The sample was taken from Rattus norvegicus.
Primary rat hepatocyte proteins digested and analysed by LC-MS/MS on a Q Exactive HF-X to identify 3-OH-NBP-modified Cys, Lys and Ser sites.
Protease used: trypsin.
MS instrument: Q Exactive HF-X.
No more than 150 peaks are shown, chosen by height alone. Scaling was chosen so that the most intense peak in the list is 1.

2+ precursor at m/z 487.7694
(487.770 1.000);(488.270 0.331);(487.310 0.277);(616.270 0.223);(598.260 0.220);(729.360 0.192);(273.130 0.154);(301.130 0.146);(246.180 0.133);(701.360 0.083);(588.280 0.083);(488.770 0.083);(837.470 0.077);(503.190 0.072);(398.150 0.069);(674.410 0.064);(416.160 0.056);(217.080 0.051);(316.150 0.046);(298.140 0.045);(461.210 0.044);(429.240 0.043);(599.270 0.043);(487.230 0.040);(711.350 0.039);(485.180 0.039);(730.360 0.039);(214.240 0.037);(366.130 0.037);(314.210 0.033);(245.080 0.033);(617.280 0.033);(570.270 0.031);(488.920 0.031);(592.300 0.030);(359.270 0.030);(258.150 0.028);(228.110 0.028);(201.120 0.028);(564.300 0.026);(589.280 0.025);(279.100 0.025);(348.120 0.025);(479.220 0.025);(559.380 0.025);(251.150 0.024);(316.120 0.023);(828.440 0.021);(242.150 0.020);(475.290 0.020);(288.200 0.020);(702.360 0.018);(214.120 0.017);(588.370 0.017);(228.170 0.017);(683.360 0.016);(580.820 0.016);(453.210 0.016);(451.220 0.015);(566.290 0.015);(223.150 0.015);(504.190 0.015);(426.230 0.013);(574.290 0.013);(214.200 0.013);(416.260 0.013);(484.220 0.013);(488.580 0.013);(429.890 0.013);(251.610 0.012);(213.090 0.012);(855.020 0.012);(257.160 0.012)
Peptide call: HYDSLLVK
How sure: 99%
Next best: none
Modifications: none
Calculated mass: 973.5233 Da
Explained intensity: 74%
Backbone bonds with an ion: 7 of 7
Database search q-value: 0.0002
Source protein: Pyruvate carboxylase, mitochondrial (Pc, P52873)
Residues: 421-428
Organism: Rattus norvegicus
Peptide ends: one end was not made by the enzyme
Order not fixed by the main ion series: none
Marked peaks:
228.170  y4-17^2+
246.180  y2
273.130  a2
279.100  internal-YD
298.140  internal-DSL-18
301.130  b2
314.210  internal-SLL
316.150  internal-DSL
348.120  internal-YDS-18
359.270  y3
366.130  internal-YDS
398.150  b3-18
416.160  b3
485.180  b4-18
487.770  prec^2+
488.270  prec^2+ isotope
488.770  prec^2+ 2nd isotope
503.190  b4
504.190  b4 isotope
559.380  y5
588.280  a5
589.280  a5 isotope
598.260  b5-18
616.270  b5
674.410  y6
701.360  a6
702.360  a6 isotope
711.350  b6-18
729.360  b6
730.360  b6 isotope
828.440  b7
837.470  y7